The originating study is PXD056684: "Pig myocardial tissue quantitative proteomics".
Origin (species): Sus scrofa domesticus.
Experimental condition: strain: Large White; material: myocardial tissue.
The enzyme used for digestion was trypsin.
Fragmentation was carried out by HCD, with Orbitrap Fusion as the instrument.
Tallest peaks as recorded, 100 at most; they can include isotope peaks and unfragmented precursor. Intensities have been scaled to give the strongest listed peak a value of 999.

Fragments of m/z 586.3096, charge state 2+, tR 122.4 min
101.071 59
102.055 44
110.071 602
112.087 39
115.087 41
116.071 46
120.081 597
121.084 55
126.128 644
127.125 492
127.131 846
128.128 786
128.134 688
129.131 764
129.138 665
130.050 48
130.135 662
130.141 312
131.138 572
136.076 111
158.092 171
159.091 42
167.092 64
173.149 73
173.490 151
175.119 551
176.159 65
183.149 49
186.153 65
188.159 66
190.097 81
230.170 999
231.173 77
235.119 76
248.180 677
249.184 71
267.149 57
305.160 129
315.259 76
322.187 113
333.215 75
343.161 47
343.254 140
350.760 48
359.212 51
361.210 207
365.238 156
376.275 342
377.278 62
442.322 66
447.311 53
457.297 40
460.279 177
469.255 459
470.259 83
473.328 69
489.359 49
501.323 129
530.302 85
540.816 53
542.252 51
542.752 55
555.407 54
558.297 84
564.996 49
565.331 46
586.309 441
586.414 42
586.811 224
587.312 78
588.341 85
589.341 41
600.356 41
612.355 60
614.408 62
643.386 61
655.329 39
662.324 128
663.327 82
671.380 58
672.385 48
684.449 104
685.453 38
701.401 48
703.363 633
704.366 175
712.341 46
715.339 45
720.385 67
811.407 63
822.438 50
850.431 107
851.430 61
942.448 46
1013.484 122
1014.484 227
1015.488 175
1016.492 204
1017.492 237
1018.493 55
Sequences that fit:
- [TMT6plex]-MVQDFFR - 0.99
Modified residues: a TMT 6/10/11-plex tag on the N-terminus
Error: -1.0 ppm
Intensity explained: 67%
Bond coverage: 6 of 6
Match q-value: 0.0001
Measured neutral mass: 1170.605 Da
Residues the ladder does not order: none
Annotation: 175.119 -> y1, 322.187 -> y2, 469.255 -> y3, 712.341 -> y5, 811.407 -> y6, 361.210 -> b1, 460.279 -> b2, 588.341 -> b3, 703.363 -> b4, 850.431 -> b5, 158.092 -> y1-NH3, 305.160 -> y2-NH3, 333.215 -> a1, 822.438 -> a5, 586.309 -> p 2+, 343.161 -> VQD internal, 101.071 -> imm(Q), 112.087 -> imm(R-NH3), 120.081 -> imm(F), 230.170 -> tag ion, 126.128 -> reporter, 127.125 -> reporter, 127.131 -> reporter, 128.128 -> reporter, 128.134 -> reporter, 129.131 -> reporter, 129.138 -> reporter, 130.135 -> reporter, 130.141 -> reporter, 131.138 -> reporter, 121.084 -> imm(F) iso1, 231.173 -> tag ion iso1, 470.259 -> y3 iso1, 586.811 -> p 2+ iso1, 587.312 -> p 2+ iso2, 589.341 -> b3 iso1, 704.366 -> b4 iso1, 851.430 -> b5 iso1